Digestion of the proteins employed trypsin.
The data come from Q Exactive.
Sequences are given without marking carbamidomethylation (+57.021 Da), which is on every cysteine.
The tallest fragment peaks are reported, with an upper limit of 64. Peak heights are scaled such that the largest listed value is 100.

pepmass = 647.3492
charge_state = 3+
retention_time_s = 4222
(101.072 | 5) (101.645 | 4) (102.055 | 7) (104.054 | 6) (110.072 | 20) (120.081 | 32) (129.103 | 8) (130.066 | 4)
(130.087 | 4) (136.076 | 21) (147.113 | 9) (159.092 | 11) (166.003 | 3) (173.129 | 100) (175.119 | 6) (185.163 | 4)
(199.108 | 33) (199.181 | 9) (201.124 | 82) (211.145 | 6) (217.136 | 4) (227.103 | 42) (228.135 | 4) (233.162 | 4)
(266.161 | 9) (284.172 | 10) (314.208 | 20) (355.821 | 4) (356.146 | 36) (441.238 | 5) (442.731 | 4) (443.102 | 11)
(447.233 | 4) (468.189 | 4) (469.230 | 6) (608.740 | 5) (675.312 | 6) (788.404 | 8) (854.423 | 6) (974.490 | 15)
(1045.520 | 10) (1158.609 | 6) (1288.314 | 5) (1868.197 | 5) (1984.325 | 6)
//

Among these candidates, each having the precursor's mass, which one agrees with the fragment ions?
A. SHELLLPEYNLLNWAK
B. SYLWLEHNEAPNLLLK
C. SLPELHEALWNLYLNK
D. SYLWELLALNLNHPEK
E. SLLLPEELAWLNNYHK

Answer: E (SLLLPEELAWLNNYHK).

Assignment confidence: confident
Fragment ions: 102.055 imm E, 110.072 imm H, 129.103 y1-H2O, 130.087 y1-NH3, 136.076 imm Y, 147.113 y1, 159.092 imm W, 173.129 a2, 199.108 PE-CO internal, 201.124 b2, 211.145 LP internal, 227.103 PE internal, 228.135 LN internal, 266.161 y2-H2O, 284.172 y2, 314.208 b3, 356.146 PEE internal, 447.233 y3, 469.230 LPEE internal, 675.312 y5, 788.404 y6, 974.490 y7, 1045.520 y8, 1158.609 y9